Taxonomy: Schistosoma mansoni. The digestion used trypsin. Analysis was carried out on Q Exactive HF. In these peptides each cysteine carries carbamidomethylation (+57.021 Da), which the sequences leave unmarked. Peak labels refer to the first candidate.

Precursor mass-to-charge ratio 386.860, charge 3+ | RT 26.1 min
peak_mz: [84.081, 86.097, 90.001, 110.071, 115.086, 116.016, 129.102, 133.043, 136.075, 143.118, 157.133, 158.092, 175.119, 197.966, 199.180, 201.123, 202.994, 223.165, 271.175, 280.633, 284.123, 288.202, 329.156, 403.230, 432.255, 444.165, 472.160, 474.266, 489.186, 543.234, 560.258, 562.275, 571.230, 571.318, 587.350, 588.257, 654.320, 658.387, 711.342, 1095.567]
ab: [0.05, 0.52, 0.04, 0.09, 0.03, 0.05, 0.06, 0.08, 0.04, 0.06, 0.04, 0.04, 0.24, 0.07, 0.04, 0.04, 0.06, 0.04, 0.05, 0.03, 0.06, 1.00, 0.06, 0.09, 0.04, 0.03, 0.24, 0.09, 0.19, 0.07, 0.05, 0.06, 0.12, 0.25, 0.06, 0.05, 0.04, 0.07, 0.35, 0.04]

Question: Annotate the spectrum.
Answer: 288.202 is y2; 86.097 is imm L/I; 571.318 is y5; 472.160 is b4-NH3; 175.119 is y1; 489.186 is b4; 571.230 is b5-NH3; 474.266 is y4; 403.230 is y3; 133.043 is a1; 284.123 is internal PAD; 329.156 is internal GDR; 588.257 is b5; 560.258 is a5; 271.175 is y2-NH3; 158.092 is y1-NH3

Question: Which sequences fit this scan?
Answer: CGDRVPADIR 0.99

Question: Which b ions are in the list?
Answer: b4 and b5.